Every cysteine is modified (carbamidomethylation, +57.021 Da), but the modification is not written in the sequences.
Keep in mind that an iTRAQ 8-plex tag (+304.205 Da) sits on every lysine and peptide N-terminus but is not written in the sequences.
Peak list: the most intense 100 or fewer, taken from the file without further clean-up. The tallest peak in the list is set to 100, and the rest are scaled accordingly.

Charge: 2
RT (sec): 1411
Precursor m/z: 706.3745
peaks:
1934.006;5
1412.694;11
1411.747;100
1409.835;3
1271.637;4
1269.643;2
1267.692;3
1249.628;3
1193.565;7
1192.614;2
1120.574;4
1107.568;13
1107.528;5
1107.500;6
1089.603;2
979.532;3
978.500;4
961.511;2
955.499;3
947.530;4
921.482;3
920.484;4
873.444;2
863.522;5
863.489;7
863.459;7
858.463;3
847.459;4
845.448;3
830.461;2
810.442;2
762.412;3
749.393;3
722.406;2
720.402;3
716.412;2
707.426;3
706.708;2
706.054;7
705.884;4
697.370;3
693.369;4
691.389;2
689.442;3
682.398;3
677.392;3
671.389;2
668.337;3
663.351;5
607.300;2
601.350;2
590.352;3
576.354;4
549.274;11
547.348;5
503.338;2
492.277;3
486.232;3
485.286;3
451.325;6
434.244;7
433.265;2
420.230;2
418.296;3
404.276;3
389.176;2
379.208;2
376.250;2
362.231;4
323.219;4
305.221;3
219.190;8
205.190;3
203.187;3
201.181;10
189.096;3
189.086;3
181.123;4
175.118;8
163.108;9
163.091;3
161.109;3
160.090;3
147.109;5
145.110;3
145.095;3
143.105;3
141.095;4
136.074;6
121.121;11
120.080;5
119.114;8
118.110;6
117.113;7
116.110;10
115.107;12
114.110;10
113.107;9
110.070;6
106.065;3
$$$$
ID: EDTVGNIFGR
Confidence in the match: very likely, 90%
Mods: only the fixed ones | Molecular formula: C54[13C]7H98N17[15N]O20 | Precursor mass error: -4.6 ppm | Backbone bonds with an ion: 6 of 9 | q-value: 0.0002 | Observed mass: 1410.734 Da
Interpreted peaks: reporter (113.107); reporter (114.110); reporter (115.107); reporter (116.110); reporter (117.113); reporter (118.110); reporter (119.114); reporter (121.121); y1 (175.118); y3 (379.208); b1 (434.244); b2 (549.274); y6 (663.351); parent-H2O^2+ (697.370); b4 (749.393); y7 (762.412); y8-H2O (845.448); y8 (863.459); y9 (978.500)

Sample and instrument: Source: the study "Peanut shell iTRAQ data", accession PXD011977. The origin of the sample is Arachis hypogaea. Sample details: run type: fraction series; material: shell; extract: high-pH reversed-phase peptide fraction; itraq channels: mixed treatment conditions. The protease here was trypsin. The instrument used was TripleTOF 5600.